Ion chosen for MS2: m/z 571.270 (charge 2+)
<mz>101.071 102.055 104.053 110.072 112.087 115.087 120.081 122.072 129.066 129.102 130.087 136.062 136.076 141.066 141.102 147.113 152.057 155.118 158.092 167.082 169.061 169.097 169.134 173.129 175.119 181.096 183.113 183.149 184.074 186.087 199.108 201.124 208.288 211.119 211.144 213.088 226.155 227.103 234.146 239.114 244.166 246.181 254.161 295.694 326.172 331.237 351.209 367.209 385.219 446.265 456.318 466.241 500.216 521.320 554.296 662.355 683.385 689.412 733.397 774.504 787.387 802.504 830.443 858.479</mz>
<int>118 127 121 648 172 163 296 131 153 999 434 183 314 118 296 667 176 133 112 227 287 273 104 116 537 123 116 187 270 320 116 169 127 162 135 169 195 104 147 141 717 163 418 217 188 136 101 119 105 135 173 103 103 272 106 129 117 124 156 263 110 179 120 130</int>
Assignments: 101.071 (Imm-Q); 104.053 (Imm-M); 129.102 (y1-H2O); 130.087 (y1-NH3); 147.113 (y1); 158.092 (a2); 169.061 (b2-NH3); 186.087 (b2); 331.237 (y3); 446.265 (y4); 858.479 (y8-H3PO4)
Best candidate: GQMS[Phospho]VLDALK
Match confidence: fairly confident
Theoretical neutral mass: 1140.5250 Da
Share of listed intensity explained: 25%
Protein: 40S ribosomal protein S12 (NCU06432, Q7RV74)
Position in protein: 25-34
Organism: Neurospora crassa
Residues whose order the peaks leave open: G1-Q2, M3-L6, A8-L9

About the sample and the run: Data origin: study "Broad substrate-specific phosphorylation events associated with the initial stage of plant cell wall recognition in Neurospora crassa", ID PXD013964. The analysed material came from Neurospora crassa. Experimental condition: strain: FGSC 2489; genotype: wild type; medium: Vogel's salts, pre-grown on 2% sucrose; treatment: D-galacturonic acid + L-rhamnose; dose: 1 mM each; time: 2 minute; extract: IMAC phosphopeptide enrichment. The digesting enzyme was trypsin. Mass spectrometer: Q Exactive.